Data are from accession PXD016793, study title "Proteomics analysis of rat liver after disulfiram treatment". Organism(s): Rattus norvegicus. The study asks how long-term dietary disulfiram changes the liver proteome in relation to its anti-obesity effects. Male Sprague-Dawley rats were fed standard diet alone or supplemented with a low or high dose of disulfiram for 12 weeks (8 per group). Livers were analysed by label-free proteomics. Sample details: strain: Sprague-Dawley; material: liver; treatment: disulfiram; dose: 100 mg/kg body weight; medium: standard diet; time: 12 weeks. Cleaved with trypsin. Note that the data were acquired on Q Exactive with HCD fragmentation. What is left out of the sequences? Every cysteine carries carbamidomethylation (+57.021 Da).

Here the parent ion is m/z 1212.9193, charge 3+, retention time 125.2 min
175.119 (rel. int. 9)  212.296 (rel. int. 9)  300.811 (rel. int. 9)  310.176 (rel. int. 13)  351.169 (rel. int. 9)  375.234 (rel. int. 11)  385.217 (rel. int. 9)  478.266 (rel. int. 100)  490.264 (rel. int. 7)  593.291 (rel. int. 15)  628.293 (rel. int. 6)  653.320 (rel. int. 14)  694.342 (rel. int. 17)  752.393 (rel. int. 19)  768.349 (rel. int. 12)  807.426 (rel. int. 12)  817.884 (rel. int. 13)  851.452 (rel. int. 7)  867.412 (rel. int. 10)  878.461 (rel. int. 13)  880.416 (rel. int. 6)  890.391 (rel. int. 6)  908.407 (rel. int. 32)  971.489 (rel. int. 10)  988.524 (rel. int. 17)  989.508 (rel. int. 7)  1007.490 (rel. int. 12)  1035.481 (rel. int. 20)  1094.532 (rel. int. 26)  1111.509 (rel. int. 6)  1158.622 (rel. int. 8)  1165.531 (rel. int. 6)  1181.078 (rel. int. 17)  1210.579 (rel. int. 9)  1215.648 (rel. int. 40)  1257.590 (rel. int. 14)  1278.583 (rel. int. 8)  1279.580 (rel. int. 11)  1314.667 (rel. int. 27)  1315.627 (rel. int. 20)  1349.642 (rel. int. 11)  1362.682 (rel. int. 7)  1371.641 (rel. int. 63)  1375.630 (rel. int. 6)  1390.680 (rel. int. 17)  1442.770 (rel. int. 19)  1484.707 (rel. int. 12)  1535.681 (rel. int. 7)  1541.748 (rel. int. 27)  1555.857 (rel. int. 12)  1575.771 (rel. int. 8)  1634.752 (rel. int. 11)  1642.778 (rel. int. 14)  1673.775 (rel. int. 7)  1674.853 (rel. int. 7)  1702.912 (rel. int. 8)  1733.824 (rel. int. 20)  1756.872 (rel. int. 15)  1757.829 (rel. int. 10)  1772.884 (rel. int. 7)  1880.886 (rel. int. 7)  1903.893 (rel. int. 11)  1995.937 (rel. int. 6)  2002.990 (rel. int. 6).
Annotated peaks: 310.176 -> y2 +YK | 478.266 -> y4 +PA | 593.291 -> y5 +D | 694.342 -> y6 +T | 807.426 -> y7 +L | 878.461 -> y8 +A | 1007.490 -> y9 +E | 1094.532 -> y10 +S | 1257.590 -> y11 +Y | 1371.641 -> y13 +GG | 1484.707 -> y14 +L | 1541.748 -> y15 +G | 1642.778 -> y16 +T | 1756.872 -> y17 +N | 1903.893 -> y18 +F | 2002.990 -> y19 +V | 908.407 -> b8 | 1278.583 -> b12 | 1349.642 -> b13 +A | 1535.681 -> b15 +GE | 768.349 -> b15++ | 1634.752 -> b16 +V | 817.884 -> b16++ | 1733.824 -> b17 +V | 867.412 -> b17++ | 1880.886 -> b18 +F | 1315.627 -> b26++ | 989.508 -> y9-H2O | 890.391 -> b8-H2O | 880.416 -> a8 | 1279.580 -> b12 isotope
Peptide: MKGYSFGHPSSVAGEVVFNTGLGGYSEALTDPAYK
Match confidence: firm, 99%
Modified residues: none | Chemical formula: C164H242N40O52S | Theoretical neutral mass: 3635.7242 Da | Precursor error: +3.2 ppm | Share of listed intensity explained: 59% | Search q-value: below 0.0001 | Organism: Rattus norvegicus | Observed mass: 3635.736 Da | Order not shown by the fragments: M1-H8, P9-V12, G14-E15, P32-A33, Y34-K35
Probably mixed in: YGQSTGEFLQVGGIHVVYDISR (2+), giving 175.119 -> y1 | 375.234 -> y3 | 490.264 -> y4 | 653.320 -> y5 | 752.393 -> y6 | 988.524 -> y8 | 1111.509 -> b10 | 1158.622 -> y10 | 1215.648 -> y11 | 1442.770 -> y13 | 1555.857 -> y14 | 1702.912 -> y15 | 1772.884 -> b17